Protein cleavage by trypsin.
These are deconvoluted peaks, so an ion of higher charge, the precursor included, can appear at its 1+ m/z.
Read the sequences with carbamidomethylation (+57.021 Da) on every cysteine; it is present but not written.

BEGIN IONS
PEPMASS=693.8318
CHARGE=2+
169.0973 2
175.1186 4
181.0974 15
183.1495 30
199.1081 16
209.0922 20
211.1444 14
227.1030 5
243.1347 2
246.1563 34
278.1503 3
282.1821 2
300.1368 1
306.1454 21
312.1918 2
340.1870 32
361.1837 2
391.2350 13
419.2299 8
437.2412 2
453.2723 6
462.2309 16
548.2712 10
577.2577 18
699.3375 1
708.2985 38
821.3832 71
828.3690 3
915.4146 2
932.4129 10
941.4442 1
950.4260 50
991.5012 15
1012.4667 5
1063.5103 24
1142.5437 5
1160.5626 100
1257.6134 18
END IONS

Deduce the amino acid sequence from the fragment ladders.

The precursor sits at m/z 693.8318 with charge 2+, so the neutral mass is 1385.649 Da.

The y-ion series, read from the C-terminus, with a start of 19.018 (water plus a proton):
y1 175.1186: +156.1008 = R
y2 246.1563: +71.0377 = A
y3 361.1837: +115.0274 = D
y4 462.2309: +101.0472 = T
y5 577.2577: +115.0268 = D
y6 708.2985: +131.0408 = M
y7 821.3832: +113.0847 = L/I
y8 950.4260: +129.0428 = E
y9 1063.5103: +113.0843 = L/I
y10 1160.5626: +97.0523 = P
y11 1257.6134: +97.0508 = P
Going from the last y ion to the whole peptide (MH+): 129.04 = E

b ions, from the N-terminus, starting at a proton (1.007):
b2 227.1030: +226.0957 = possibly E + P (order not shown)
b4 437.2412: +210.1382 = possibly L/I + P (order not shown)

The matched sequence, EPPLELMDTDAR, has a theoretical mass of 1385.650 Da. The ladders do not distinguish L from I.

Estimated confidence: firm
Labelled peaks:
* 175.1186 = y1+
* 246.1563 = y2+
* 361.1837 = y3+
* 462.2309 = y4+
* 577.2577 = y5+
* 708.2985 = y6+
* 821.3832 = y7+
* 950.4260 = y8+
* 1063.5103 = y9+
* 1160.5626 = y10+
* 1257.6134 = y11+
* 227.1030 = b2+
* 437.2412 = b4+
* 932.4129 = y8-H2O+
* 1142.5437 = y10-H2O+
* 209.0922 = b2-H2O+
* 306.1454 = b3-H2O+
* 419.2299 = b4-H2O+
* 548.2712 = b5-H2O+
* 199.1081 = a2+
* 183.1495 = internal-PL-CO
* 211.1444 = internal-PL
* 243.1347 = internal-LE
* 340.1870 = internal-PLE
* 453.2723 = internal-PLEL
* 699.3375 = internal-PLELMD